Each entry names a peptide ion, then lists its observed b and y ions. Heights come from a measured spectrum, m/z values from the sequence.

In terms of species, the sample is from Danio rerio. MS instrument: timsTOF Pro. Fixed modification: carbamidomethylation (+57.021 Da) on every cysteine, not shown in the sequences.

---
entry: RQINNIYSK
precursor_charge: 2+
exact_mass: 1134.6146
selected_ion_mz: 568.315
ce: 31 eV
peak_list:
  234.145: 18  # y2
  285.167: 6  # b2
  397.208: 41  # y3
  398.251: 15  # b3
  510.292: 6  # y4
  512.294: 14  # b4
  624.335: 3  # y5
  626.337: 100  # b5
  738.378: 11  # y6
  739.421: 18  # b6
  902.484: 18  # b7
  979.521: 7  # y8
  989.516: 8  # b8

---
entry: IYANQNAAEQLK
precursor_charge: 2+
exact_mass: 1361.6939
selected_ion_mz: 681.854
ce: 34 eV
peak_list:
  277.155: 84  # b2
  348.192: 89  # b3
  517.298: 62  # y4
  588.335: 100  # y5
  590.293: 62  # b5
  659.372: 33  # y6
  773.415: 30  # y7
  901.474: 65  # y8
  1015.517: 32  # y9
  1086.554: 14  # y10
  1249.617: 14  # y11

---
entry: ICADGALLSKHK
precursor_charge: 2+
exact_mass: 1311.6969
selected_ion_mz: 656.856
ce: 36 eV
peak_list:
  274.122: 69  # b2
  284.172: 65  # y2
  345.159: 41  # b3
  412.267: 100  # y3
  460.186: 46  # b4
  499.299: 73  # y4
  517.208: 43  # b5
  588.245: 17  # b6
  612.383: 34  # y5
  701.329: 12  # b7
  725.467: 56  # y6
  796.504: 12  # y7
  853.525: 32  # y8
  968.552: 14  # y9
  1039.589: 32  # y10
  1199.620: 13  # y11

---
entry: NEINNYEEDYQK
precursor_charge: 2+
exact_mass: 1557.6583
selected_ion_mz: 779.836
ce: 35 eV
peak_list:
  244.093: 45  # b2
  275.171: 43  # y2
  357.177: 84  # b3
  438.235: 69  # y3
  471.220: 43  # b4
  553.262: 26  # y4
  585.263: 19  # b5
  682.304: 43  # y5
  748.326: 20  # b6
  811.347: 100  # y6
  974.410: 10  # y7
  1006.411: 12  # b8
  1088.453: 35  # y8
  1202.496: 18  # y9
  1315.580: 11  # y10